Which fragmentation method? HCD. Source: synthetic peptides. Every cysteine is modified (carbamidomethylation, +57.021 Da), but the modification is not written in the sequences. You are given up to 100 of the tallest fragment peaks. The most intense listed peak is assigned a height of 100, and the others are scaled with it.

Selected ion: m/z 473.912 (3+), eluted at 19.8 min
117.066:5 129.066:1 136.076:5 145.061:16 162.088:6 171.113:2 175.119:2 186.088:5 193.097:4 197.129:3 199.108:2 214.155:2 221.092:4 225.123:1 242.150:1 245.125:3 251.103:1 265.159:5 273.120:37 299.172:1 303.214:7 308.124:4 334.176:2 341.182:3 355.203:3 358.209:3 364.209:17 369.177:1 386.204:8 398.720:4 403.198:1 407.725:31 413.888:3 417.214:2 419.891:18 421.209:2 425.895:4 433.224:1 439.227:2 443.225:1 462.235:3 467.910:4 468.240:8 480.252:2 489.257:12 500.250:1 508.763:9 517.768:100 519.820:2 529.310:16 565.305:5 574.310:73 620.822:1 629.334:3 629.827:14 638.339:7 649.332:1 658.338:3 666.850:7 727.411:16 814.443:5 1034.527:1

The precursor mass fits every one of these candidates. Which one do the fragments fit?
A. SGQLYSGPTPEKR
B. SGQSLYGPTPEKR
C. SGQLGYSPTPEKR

Candidate C: SGQLGYSPTPEKR. Count of matched b and y ions: 14 for A, 11 for B and 18 for C.

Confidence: secure
Ion assignments: y9++ (517.768), y10++ (574.310), b3 (273.120), y7++ (407.725), y6++ (364.209), y6 (727.411), y4 (529.310), b2 (145.061), y11-NH3++ (629.827), y8++ (489.257), y9-H2O++ (508.763), b4 (386.204), precursor-NH3+++ (468.240), y2 (303.214), y12++ (666.850), y11++ (638.339), y7 (814.443), imm(Y) (136.076), int(GQ) (186.088), a2 (117.066), y10-H2O++ (565.305), y4++ (265.159), precursor-H2O+++ (467.910), int(GY) (221.092), int(GYS) (308.124), y7-H2O++ (398.720), int(GY-CO) (193.097), y11+++ (425.895), y11-H2O++ (629.334), a4 (358.209), int(QLGY) (462.235), a3 (245.125), y12-NH3++ (658.338), y6-H2O++ (355.203), int(LGYS) (421.209), int(LG) (171.113), y1 (175.119), int(PT) (199.108), y8-H2O++ (480.252), int(QL-CO) (214.155), int(LGY) (334.176), b5 (443.225), int(QL) (242.150), int(YS) (251.103), b4-NH3 (369.177), y9 (1034.527), int(GQL) (299.172)